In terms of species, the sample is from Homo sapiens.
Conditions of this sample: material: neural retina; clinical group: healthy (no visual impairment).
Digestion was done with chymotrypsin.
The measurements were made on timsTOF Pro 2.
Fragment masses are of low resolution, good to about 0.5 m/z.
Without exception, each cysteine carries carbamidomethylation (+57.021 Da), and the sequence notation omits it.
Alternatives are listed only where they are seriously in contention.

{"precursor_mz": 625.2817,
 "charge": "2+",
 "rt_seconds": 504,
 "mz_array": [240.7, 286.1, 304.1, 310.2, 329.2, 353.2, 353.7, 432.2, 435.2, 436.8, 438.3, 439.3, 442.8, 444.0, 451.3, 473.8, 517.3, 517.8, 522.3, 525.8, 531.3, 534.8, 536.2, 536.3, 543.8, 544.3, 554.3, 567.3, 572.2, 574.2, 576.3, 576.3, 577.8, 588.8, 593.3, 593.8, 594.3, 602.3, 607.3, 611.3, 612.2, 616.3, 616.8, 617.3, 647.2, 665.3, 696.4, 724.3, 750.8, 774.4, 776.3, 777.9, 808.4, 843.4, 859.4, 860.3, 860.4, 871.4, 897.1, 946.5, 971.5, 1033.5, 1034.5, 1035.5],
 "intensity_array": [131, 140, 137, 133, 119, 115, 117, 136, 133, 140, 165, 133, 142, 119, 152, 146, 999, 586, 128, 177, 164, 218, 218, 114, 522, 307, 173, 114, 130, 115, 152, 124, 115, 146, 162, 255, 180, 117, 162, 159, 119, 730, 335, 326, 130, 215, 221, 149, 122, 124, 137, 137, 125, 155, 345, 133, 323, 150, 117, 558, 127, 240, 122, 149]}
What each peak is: 286.1 is b(3)-H2O+ | 304.1 is b(3)+ | 310.2 is y(2)+ | 438.3 is y(3)+ | 473.8 is y(7)++ | 517.3 is y(8)++ | 536.2 is b(5)-H2O+ | 554.3 is b(5)+ | 567.3 is y(4)+ | 616.3 is precursor-H2O++ | 665.3 is b(6)-H2O+ | 696.4 is y(5)+ | 859.4 is y(6)+ | 860.3 is y(6)+ iso1 | 946.5 is y(7)+ | 1033.5 is y(8)+ | 1034.5 is y(8)+ iso1
Peptide: TDSSYEEKKY 99%
Molecular formula: C54H80N12O22
Calculated mass: 1248.5510 Da
Error: -1.7 ppm
Backbone bonds with an ion: 7 of 9
Measured neutral mass: 1248.549 Da
Stretches of unproven order: T1-D2, K9-Y10